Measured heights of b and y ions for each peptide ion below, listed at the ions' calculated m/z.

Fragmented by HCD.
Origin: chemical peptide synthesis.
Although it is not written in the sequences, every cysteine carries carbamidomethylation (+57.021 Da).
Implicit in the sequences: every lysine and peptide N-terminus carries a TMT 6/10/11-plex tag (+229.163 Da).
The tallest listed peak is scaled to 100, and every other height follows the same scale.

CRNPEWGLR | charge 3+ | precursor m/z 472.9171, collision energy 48
    ion 175.119: 100 <y1>
    ion 273.655: 31 <b2++>
    ion 288.203: 5 <y2>
    ion 330.676: 13 <y5++>
    ion 345.224: 27 <y3>
    ion 379.203: 4 <y6++>
    ion 390.201: 32 <b1>
    ion 443.724: 26 <b5++>
    ion 514.275: 15 <y8++>
    ion 531.304: 52 <y4>
    ion 536.763: 4 <b6++>
    ion 546.302: 8 <b2>
    ion 565.274: 5 <b7++>
    ion 660.346: 17 <y5>
    ion 757.399: 25 <y6>
    ion 871.442: 7 <y7>
    ion 886.440: 5 <b5>

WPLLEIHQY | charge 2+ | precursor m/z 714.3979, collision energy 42
    ion 182.081: 7 <y1>
    ion 310.140: 4 <y2>
    ion 416.250: 69 <b1>
    ion 447.199: 9 <y3>
    ion 513.302: 6 <b2>
    ion 626.386: 47 <b3>
    ion 739.470: 42 <b4>
    ion 868.513: 100 <b5>
    ion 981.597: 17 <b6>

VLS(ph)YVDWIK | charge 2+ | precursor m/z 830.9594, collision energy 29
    ion 329.239: 45 <b1>
    ion 376.276: 65 <y1>
    ion 442.323: 41 <b2>
    ion 489.360: 17 <y2>
    ion 675.439: 100 <y3>
    ion 790.466: 42 <y4>
    ion 871.453: 10 <b5>
    ion 889.534: 27 <y5>
    ion 986.480: 32 <b6>
    ion 1052.598: 30 <y6>
    ion 1219.596: 6 <y7>
    ion 1285.643: 12 <b8>
    ion 1332.680: 6 <y8>

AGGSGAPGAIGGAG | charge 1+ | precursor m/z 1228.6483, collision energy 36
    ion 147.076: 1 <y2>
    ion 204.098: 1 <y3>
    ion 261.119: 4 <y4>
    ion 301.207: 26 <b1>
    ion 358.229: 15 <b2>
    ion 374.203: 5 <y5>
    ion 415.250: 18 <b3>
    ion 445.241: 1 <y6>
    ion 502.282: 28 <b4>
    ion 559.304: 91 <b5>
    ion 599.315: 30 <y8>
    ion 630.341: 100 <b6>
    ion 670.352: 1 <y9>
    ion 727.394: 4 <b7>
    ion 784.415: 33 <b8>
    ion 855.452: 41 <b9>
    ion 968.536: 10 <b10>
    ion 1025.558: 4 <b11>
    ion 1082.579: 4 <b12>
    ion 1153.616: 1 <b13>

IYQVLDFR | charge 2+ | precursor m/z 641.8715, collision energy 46
    ion 175.119: 41 <y1>
    ion 322.187: 100 <y2>
    ion 343.254: 28 <b1>
    ion 437.214: 2 <y3>
    ion 506.318: 21 <b2>
    ion 634.376: 26 <b3>
    ion 733.445: 5 <b4>
    ion 940.489: 2 <y7>
    ion 961.556: 2 <b6>

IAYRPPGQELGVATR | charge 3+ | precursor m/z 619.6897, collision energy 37
    ion 175.119: 100 <y1>
    ion 276.167: 4 <y2>
    ion 343.254: 38 <b1>
    ion 347.204: 7 <y3>
    ion 367.232: 27 <b4++>
    ion 414.291: 36 <b2>
    ion 465.754: 4 <y9++>
    ion 503.294: 38 <y5>
    ion 514.280: 9 <y10++>
    ion 556.824: 7 <b8++>
    ion 562.807: 58 <y11++>
    ion 577.355: 18 <b3>
    ion 616.378: 36 <y6>
    ion 621.346: 31 <b9++>
    ion 677.888: 7 <b10++>
    ion 706.398: 82 <b11++>
    ion 722.389: 11 <y13++>
    ion 745.420: 20 <y7>
    ion 755.933: 49 <b12++>
    ion 757.907: 49 <y14++>
    ion 791.451: 44 <b13++>
    ion 841.975: 22 <b14++>
    ion 873.479: 7 <y8>
    ion 930.500: 20 <y9>
    ion 1027.553: 29 <y10>
    ion 1124.606: 49 <y11>

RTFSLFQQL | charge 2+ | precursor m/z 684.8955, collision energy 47
    ion 132.102: 48 <y1>
    ion 260.160: 6 <y2>
    ion 361.213: 100 <b4++>
    ion 386.271: 41 <b1>
    ion 417.755: 42 <b5++>
    ion 487.319: 6 <b2>
    ion 491.290: 27 <b6++>
    ion 555.319: 17 <b7++>
    ion 634.387: 13 <b3>
    ion 721.419: 63 <b4>
    ion 834.503: 39 <b5>
    ion 981.572: 19 <b6>
    ion 1109.630: 4 <b7>